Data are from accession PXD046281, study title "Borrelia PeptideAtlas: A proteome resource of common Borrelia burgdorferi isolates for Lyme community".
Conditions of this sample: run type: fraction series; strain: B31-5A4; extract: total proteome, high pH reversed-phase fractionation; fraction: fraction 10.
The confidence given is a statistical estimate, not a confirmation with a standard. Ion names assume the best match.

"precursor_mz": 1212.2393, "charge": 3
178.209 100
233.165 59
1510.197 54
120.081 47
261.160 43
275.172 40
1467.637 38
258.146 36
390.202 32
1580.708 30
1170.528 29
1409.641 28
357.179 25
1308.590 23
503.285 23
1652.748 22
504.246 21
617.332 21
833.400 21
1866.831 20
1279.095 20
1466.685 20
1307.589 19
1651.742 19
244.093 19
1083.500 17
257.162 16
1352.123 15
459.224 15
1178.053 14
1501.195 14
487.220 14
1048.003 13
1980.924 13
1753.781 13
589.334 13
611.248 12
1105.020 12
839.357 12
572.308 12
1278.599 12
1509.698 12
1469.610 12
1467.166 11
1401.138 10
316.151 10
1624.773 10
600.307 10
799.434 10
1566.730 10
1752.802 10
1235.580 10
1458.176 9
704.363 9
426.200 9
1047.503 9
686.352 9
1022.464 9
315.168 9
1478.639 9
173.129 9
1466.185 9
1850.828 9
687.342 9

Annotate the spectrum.
275.172  y2
503.285  y4
833.400  y7
1083.500  y9
1170.528  y10
1307.589  y11
1467.637  y12
1580.708  y13
1651.742  y14
1752.802  y15
1866.831  y16
1178.053  y20^2
1278.599  y22^2
1352.123  y23^2
1409.641  y24^2
1466.185  y25^2
1509.698  y26^2
261.160  b2
390.202  b3
504.246  b4
617.332  b5
704.363  b6
1566.730  b27^2
257.162  y2-H2O
258.146  y2-NH3
1401.138  y24-NH3^2
1501.195  y26-NH3^2
487.220  b4-NH3
600.307  b5-NH3
686.352  b6-H2O
687.342  b6-NH3
799.434  b7-H2O
233.165  a2
589.334  a5
244.093  int. EN
315.168  int. NLS
316.151  int. SID
357.179  int. LEN
120.081  imm F
1279.095  y22^2+i
1308.590  y11+i
1466.685  y25^2+i
1467.166  y25^2+2i
1652.748  y14+i
1753.781  y15+i

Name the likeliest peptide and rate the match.
1) FLENLSIDFSNFDLLNTALC(+57.02)HSSYSNELDQK | 0.99